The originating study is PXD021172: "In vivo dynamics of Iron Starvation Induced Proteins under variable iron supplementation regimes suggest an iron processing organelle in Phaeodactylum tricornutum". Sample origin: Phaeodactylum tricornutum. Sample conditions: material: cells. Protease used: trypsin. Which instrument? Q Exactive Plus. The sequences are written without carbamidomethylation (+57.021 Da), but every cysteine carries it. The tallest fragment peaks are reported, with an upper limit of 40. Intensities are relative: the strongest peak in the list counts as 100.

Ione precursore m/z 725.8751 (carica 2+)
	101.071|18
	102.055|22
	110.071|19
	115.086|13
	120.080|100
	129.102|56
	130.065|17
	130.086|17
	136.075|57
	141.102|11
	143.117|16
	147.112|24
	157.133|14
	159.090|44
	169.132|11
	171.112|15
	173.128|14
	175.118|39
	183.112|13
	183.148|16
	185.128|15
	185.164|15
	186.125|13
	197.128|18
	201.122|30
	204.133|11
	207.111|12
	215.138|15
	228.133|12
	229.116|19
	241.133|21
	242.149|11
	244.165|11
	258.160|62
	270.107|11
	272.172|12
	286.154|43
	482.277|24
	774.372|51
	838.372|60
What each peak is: 120.080: imm F; 129.102: y1-H2O; 130.086: y1-NH3; 147.112: y1; 159.090: imm W; 186.125: y2-H2O; 204.133: y2; 258.160: a2; 270.107: PGD internal; 286.154: b2; 482.277: b4-H2O; 838.372: y8
Rank 1: WVLTIPGDM(+15.99)AFGK
Posterior probability: 90%
Alternatives: none close
Mods: oxidation on M9
Elemental formula: C68H103N15O18S
Matched intensity: 46%
Cleavages seen: 4 of 12
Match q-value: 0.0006
Precursor neutral mass: 1449.736 Da
Order not fixed by the main ion series: W1-V2, L3-I5, P6-F11